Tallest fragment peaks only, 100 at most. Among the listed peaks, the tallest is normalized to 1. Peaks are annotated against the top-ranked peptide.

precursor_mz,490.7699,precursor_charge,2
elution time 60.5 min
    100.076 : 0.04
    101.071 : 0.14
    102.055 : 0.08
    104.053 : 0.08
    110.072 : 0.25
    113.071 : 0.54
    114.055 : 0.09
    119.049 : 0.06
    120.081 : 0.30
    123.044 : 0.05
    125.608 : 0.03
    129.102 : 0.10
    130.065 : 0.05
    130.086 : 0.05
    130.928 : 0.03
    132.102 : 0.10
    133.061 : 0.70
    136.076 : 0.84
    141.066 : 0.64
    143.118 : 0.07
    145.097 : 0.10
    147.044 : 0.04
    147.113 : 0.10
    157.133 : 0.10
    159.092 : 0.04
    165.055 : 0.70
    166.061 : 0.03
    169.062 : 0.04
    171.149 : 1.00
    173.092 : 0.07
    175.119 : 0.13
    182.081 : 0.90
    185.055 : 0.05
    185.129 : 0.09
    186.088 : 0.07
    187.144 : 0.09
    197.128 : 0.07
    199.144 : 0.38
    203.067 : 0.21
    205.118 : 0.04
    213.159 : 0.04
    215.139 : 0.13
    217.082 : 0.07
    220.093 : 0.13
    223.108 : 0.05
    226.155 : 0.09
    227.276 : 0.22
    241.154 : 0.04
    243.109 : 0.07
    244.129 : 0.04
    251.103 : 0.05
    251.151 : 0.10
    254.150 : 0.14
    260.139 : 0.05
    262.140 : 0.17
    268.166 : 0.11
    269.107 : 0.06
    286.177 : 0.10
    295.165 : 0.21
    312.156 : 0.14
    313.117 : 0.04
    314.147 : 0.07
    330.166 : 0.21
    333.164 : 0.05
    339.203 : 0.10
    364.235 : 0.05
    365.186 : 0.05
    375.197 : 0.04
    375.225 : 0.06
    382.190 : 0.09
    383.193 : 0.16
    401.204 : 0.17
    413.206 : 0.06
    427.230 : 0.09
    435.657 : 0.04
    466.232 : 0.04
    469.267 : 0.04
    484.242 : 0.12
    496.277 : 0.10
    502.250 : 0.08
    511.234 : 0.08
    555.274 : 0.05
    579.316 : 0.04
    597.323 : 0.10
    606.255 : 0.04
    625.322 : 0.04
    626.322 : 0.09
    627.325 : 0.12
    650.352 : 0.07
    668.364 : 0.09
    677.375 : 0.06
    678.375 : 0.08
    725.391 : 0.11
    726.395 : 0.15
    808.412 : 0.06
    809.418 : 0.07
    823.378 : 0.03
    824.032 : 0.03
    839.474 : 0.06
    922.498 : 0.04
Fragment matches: 182.081 [y1], 295.165 [y2], 173.092 [b2], 286.177 [b3], 401.204 [b4], 502.250 [b5], 268.166 [b3-H2O], 383.193 [b4-H2O], 484.242 [b5-H2O], 597.323 [b6-H2O], 668.364 [b7-H2O], 145.097 [a2], 312.156 [TLD-H2O internal], 330.166 [TLD internal], 136.076 [immonium Y]
Assignment: ATLDTLALY [99%]
Modified residues: none
Observed mass: 979.525 Da

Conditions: Digestion: trypsin. The technique used to fragment the peptides was HCD.